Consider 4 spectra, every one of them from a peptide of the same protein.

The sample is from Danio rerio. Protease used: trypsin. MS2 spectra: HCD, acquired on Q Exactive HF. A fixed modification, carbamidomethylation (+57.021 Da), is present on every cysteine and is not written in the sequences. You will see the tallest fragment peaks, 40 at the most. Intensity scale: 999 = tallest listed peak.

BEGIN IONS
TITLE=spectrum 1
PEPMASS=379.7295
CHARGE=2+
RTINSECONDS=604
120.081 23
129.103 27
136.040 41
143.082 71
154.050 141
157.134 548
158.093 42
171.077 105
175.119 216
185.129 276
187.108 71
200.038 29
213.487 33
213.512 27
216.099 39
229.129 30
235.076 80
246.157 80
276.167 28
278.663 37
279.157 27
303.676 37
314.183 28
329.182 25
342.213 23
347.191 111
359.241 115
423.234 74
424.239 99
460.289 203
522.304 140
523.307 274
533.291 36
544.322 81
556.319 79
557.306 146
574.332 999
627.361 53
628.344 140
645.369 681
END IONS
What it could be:
1. LANTLAR, probability 0.99
Peak assignments:
mz,ion
157.134,a2
158.093,y1-NH3
175.119,y1
185.129,b2
216.099,int(NT)
229.129,y2-NH3
246.157,y2
278.663,y5-H2O 2+
279.157,y5-NH3 2+
314.183,y6-H2O 2+
329.182,int(NTL)
342.213,y3-NH3
359.241,y3
460.289,y4
556.319,y5-H2O
557.306,y5-NH3
574.332,y5
627.361,y6-H2O
628.344,y6-NH3
645.369,y6

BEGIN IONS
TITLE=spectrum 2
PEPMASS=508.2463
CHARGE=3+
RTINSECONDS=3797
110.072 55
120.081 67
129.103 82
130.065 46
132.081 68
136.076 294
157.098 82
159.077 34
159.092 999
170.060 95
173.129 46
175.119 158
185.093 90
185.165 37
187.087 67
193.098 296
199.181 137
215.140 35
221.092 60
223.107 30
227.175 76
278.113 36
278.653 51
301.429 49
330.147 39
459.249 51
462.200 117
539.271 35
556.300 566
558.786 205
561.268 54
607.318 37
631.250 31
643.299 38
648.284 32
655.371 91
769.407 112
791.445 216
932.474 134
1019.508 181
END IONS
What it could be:
1. GYWPSYNVPFHR, probability 0.99
Peak assignments:
mz,ion
110.072,immonium H
120.081,immonium F
136.076,immonium Y
157.098,int(PS-CO)
159.092,immonium W
175.119,y1
185.093,int(PS)
193.098,a2
221.092,b2
278.113,int(YN)
278.653,y4 2+
459.249,y3
462.200,int(PSYN)
539.271,y4-NH3
556.300,y4
558.786,y9 2+
561.268,int(PSYNV)
655.371,y5
769.407,y6
932.474,y7
1019.508,y8

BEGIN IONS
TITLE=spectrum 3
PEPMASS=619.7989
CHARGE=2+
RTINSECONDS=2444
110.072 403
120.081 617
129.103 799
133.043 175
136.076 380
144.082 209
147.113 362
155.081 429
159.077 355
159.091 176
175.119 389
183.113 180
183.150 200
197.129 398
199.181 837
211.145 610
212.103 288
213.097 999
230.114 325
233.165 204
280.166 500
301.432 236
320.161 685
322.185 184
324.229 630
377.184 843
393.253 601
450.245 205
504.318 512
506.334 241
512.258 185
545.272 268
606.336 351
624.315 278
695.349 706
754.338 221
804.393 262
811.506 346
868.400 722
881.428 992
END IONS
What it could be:
1. TGAQWANTFSR, probability 0.99
Peak assignments:
mz,ion
120.081,immonium F
159.077,b2
159.091,immonium W
175.119,y1
212.103,b3-H2O
230.114,b3
624.315,y5
695.349,y6
881.428,y7

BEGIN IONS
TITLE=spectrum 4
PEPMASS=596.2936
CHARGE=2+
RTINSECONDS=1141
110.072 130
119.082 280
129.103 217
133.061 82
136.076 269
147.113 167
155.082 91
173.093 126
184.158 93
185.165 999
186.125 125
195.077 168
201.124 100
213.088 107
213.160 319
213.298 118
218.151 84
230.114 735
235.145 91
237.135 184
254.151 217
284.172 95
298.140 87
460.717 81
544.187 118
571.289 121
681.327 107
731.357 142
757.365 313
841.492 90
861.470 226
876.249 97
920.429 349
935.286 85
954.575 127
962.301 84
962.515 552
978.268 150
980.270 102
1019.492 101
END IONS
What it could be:
1. ATVYWDATHK, probability 0.99
Peak assignments:
mz,ion
110.072,immonium H
129.103,y1-H2O
136.076,immonium Y
147.113,y1
155.082,b2-H2O
173.093,b2
254.151,b3-H2O
284.172,y2
460.717,y7 2+
571.289,y5
757.365,y6
920.429,y7
1019.492,y8

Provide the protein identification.
Phospholipase B-like (plbd1a, B3DJ80).

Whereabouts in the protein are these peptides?
ATVYWDATHK (25-34), LANTLAR (311-317), TGAQWANTFSR (318-328), GYWPSYNVPFHR (379-390).

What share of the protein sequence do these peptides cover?
covered=40; length=535 residues; coverage=7%